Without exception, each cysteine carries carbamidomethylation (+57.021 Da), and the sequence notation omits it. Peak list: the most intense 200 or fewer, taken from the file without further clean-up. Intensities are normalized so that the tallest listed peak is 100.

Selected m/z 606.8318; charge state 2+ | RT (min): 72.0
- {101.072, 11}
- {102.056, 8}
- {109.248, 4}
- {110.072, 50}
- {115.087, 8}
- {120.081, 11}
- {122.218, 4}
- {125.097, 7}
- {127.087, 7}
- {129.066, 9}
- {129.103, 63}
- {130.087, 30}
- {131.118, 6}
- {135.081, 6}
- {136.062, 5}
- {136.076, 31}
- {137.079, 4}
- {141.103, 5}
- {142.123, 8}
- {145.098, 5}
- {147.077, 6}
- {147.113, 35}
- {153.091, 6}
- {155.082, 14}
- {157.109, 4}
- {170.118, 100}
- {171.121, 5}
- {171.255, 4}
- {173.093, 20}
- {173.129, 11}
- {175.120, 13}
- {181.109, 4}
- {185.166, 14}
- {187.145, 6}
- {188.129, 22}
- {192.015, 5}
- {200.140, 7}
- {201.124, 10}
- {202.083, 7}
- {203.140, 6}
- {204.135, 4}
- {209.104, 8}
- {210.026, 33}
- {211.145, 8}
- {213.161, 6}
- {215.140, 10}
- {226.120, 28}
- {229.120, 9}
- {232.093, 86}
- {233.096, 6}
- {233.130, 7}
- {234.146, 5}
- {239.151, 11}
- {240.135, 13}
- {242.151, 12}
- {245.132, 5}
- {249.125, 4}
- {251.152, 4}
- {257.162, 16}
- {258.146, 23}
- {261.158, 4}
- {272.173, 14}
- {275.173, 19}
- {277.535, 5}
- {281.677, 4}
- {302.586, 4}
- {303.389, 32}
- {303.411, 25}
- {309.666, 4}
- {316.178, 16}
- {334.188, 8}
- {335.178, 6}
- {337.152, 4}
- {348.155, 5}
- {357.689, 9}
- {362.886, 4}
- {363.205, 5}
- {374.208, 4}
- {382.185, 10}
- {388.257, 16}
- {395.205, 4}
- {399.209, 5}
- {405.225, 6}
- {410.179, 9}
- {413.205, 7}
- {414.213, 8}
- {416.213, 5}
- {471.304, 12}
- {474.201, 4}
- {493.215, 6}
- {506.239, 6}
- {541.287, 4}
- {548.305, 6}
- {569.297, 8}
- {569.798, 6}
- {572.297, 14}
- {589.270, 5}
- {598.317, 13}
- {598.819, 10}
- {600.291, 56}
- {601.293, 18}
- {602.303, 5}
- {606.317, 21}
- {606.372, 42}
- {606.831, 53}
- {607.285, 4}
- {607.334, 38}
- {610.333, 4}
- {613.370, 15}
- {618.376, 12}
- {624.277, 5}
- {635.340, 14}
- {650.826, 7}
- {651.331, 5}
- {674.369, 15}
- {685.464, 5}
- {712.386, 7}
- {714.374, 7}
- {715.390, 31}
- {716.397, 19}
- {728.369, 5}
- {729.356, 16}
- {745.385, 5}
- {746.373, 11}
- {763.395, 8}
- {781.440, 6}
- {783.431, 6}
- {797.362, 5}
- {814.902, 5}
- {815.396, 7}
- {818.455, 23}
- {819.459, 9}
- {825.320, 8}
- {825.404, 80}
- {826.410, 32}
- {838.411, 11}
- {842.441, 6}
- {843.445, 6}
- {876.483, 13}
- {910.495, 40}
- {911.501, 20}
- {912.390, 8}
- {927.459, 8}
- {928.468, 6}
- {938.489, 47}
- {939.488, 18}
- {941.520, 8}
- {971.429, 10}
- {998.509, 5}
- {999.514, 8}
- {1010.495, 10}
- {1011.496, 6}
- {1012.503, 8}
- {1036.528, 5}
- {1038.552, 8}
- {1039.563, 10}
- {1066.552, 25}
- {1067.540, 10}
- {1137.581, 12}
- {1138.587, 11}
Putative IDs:
#1 REQWPQIQK, 99%
PTMs: none
Chemical formula: C54H85N17O15
Neutral mass: 1211.649 Da
Order not shown by the fragments: R1-Q3, P5-Q6
Marked peaks: 101.072 (imm(Q)) | 102.056 (imm(E)) | 129.103 (y1-H2O) | 130.087 (y1-NH3) | 147.113 (y1) | 257.162 (y2-H2O) | 258.146 (y2-NH3) | 275.173 (y2) | 388.257 (y3) | 413.205 (b6++) | 414.213 (b3) | 572.297 (a4) | 598.317 (precursor-NH3++) | 598.819 (precursor-NH3++ 13C) | 600.291 (b4) | 601.293 (b4 13C) | 606.831 (precursor++) | 607.334 (precursor++ 13C) | 613.370 (y5) | 825.404 (b6) | 826.410 (b6 13C) | 910.495 (a7) | 911.501 (a7 13C) | 938.489 (b7) | 939.488 (b7 13C) | 1038.552 (a8) | 1039.563 (a8 13C) | 1066.552 (b8)

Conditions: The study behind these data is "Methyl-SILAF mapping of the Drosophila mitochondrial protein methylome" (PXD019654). Species: Drosophila melanogaster. The peptides result from digestion with trypsin. These are HCD spectra.